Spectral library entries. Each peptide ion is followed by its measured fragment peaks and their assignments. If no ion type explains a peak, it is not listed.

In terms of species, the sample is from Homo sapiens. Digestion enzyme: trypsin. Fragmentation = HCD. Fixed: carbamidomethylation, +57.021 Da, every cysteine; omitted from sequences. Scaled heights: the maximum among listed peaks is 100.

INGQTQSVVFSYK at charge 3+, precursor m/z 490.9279
-----
mass=120.082, height=14 "imm. F"
mass=129.103, height=14 "y1-H2O"
mass=130.088, height=11 "y1-NH3"
mass=136.077, height=17 "imm. Y"
mass=147.114, height=23 "y1"
mass=159.114, height=15 "internal SV-CO"
mass=171.151, height=5 "internal VV-CO"
mass=172.073, height=7 "internal NG"
mass=186.089, height=9 "internal GQ"
mass=187.109, height=9 "internal SV"
mass=199.146, height=4 "internal VV"
mass=200.141, height=3 "a2"
mass=211.109, height=7 "b2-NH3"
mass=212.104, height=9 "internal QT-H2O"
mass=219.151, height=11 "internal VF-CO"
mass=228.136, height=17 "b2"
mass=230.115, height=11 "internal QT"
mass=235.109, height=5 "internal FS"
mass=247.146, height=13 "internal VF"
mass=269.127, height=7 "internal GQT-H2O"
mass=285.158, height=11 "b3"
mass=287.137, height=4 "internal GQT"
mass=292.167, height=5 "y2-H2O"
mass=300.132, height=14 "internal NGQ"
mass=310.178, height=36 "y2"
mass=316.168, height=11 "internal VFS-H2O"
mass=322.180, height=3 "y5++"
mass=334.179, height=11 "internal VFS"
mass=379.202, height=4 "y3-H2O"
mass=395.208, height=4 "b4-H2O"
mass=396.189, height=6 "b4-NH3"
mass=397.212, height=62 "y3"
mass=401.181, height=7 "internal NGQT"
mass=413.217, height=12 "b4"
mass=470.253, height=5 "y8-H2O++"
mass=496.255, height=9 "b5-H2O"
mass=497.244, height=8 "b5-NH3"
mass=514.268, height=8 "b5"
mass=526.271, height=8 "y4-H2O"
mass=544.281, height=84 "y4"
mass=642.326, height=3 "b6"
mass=643.350, height=100 "y5"
mass=711.347, height=12 "b7-H2O"
mass=742.419, height=22 "y6"
mass=829.451, height=49 "y7"
mass=939.499, height=4 "y8-H2O"
mass=1040.552, height=6 "y9-H2O"
mass=1041.541, height=4 "y9-NH3"
mass=1058.554, height=5 "y9"
-----
Assignment confidence: 0.99

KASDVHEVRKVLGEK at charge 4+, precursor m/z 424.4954
-----
mass=102.055, height=19 "imm. E"
mass=110.072, height=91 "imm. H"
mass=129.102, height=100 "y1-H2O"
mass=130.086, height=47 "y1-NH3"
mass=147.113, height=35 "y1"
mass=183.113, height=15 "b2-NH3"
mass=256.093, height=8 "internal ASD-H2O"
mass=258.144, height=5 "y2-H2O"
mass=274.103, height=12 "internal ASD"
mass=311.152, height=4 "b6-NH3++"
mass=333.177, height=13 "y3"
mass=366.177, height=5 "internal VHE"
mass=385.171, height=35 "b4-NH3"
mass=385.219, height=9 "internal EVR"
mass=398.903, height=43 "y10+++"
mass=402.195, height=17 "b4"
mass=420.237, height=23 "parent-NH3++++"
mass=420.487, height=20 "parent-NH3++++ 13C"
mass=431.924, height=29 "y11+++"
mass=446.261, height=10 "y4"
mass=464.801, height=25 "y8++"
mass=470.269, height=4 "y12+++"
mass=484.239, height=7 "b5-NH3"
mass=499.278, height=14 "y13+++"
mass=501.270, height=4 "b5"
mass=516.952, height=5 "b14+++"
mass=520.313, height=10 "y9-H2O++"
mass=522.961, height=13 "y14+++"
mass=523.293, height=22 "y14+++ 13C"
mass=529.322, height=33 "y9++"
mass=589.343, height=3 "y10-NH3++"
mass=597.853, height=45 "y10++"
mass=647.386, height=17 "y11++"
mass=704.903, height=21 "y12++"
mass=748.415, height=17 "y13++"
-----
Assignment confidence: 0.99

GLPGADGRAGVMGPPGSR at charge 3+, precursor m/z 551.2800
-----
mass=101.071, height=4 "internal GA-CO"
mass=104.053, height=7 "imm. M"
mass=112.087, height=2 "imm. R-NH3"
mass=127.087, height=14 "internal PG-CO"
mass=129.066, height=3 "internal GA"
mass=143.118, height=37 "a2"
mass=155.081, height=21 "internal PG"
mass=158.092, height=3 "y1-NH3"
mass=171.113, height=6 "b2"
mass=175.119, height=15 "y1"
mass=226.118, height=6 "internal PGA"
mass=228.135, height=5 "internal AGV"
mass=244.092, height=5 "internal GAD"
mass=257.143, height=5 "y5++"
mass=341.145, height=5 "internal PGAD"
mass=399.198, height=4 "y4-NH3"
mass=416.225, height=20 "y4"
mass=494.579, height=6 "y16+++"
mass=496.250, height=5 "y5-NH3"
mass=513.279, height=15 "y5"
mass=553.275, height=4 "y6-NH3"
mass=562.293, height=2 "y12-H2O++"
mass=570.299, height=22 "y6"
mass=571.298, height=67 "y12++"
mass=628.810, height=11 "y13++"
mass=629.314, height=12 "y13++ 13C"
mass=664.330, height=16 "y14++"
mass=683.837, height=4 "y15-H2O++"
mass=684.330, height=8 "y15-NH3++"
mass=692.840, height=100 "y15++"
mass=701.340, height=13 "y7"
mass=732.367, height=2 "y16-H2O++"
mass=732.856, height=3 "y16-NH3++"
mass=741.366, height=27 "y16++"
mass=800.416, height=3 "y8"
mass=857.427, height=8 "y9"
mass=928.468, height=11 "y10"
-----
Assignment confidence: 0.99